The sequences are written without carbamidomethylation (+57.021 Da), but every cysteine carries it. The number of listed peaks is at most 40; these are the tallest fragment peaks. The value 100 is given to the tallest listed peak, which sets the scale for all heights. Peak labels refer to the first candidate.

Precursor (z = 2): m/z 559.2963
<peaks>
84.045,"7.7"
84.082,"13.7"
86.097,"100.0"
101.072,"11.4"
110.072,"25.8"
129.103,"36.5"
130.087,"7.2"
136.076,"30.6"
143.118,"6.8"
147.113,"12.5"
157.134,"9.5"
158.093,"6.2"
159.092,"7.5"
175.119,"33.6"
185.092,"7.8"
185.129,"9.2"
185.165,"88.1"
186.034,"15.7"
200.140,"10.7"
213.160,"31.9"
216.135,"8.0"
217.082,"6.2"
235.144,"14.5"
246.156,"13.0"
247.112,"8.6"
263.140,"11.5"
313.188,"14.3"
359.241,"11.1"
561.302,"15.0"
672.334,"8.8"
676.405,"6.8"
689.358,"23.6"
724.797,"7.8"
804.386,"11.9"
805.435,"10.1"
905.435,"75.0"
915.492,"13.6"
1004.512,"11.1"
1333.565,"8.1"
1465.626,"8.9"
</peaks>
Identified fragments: 84.045: Q-NH3 immonium, 86.097: L/I immonium, 101.072: Q immonium, 157.134: int AL-CO, 158.093: y1-NH3, 175.119: y1, 185.129: int AL, 185.165: a2, 213.160: b2, 217.082: int TD, 359.241: y3, 561.302: y5, 672.334: y6-NH3, 689.358: y6, 804.386: y7, 905.435: y8, 1004.512: y9
Rank 1: IVTDQSDALR
Est. probability: 0.99
Modifications: none | Monoisotopic mass: 1116.5775 Da | Error: +0.5 ppm | Matched intensity: 61% | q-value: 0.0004 | Source protein: Dynein heavy chain, cytoplasmic (SMACR_00761, A0A8S9A2I0) | Location: 1278-1287 | Observed mass: 1116.578 Da | Residues whose order the peaks leave open: S6-D7, A8-L9

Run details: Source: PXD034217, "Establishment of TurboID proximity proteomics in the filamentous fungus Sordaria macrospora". Organism: Sordaria macrospora. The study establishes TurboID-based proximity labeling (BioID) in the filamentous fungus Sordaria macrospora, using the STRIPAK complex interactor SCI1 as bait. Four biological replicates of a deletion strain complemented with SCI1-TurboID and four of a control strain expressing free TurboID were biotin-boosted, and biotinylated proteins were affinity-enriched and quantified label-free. Mycelium ground in liquid nitrogen, lysed, SDS-denatured; biotinylated proteins enriched on Strep-Tactin Sepharose, short SDS-PAGE, in-gel trypsin digest, C18 StageTips; nanoLC C18 50 cm, Q Exactive HF, HCD, label-free quantification (MaxQuant). Conditions of this sample: material: mycelium; medium: Sordaria Westergaard's medium with 50 nM biotin and 40 mg/L arginine; time: 4 days growth; treatment: biotin boost 10 µM, 30 min; extract: biotin affinity purification (Strep-Tactin). Digestion: trypsin. The experiment used Q Exactive HF as its mass spectrometer. Note that fragments of known charge are reported as if singly charged.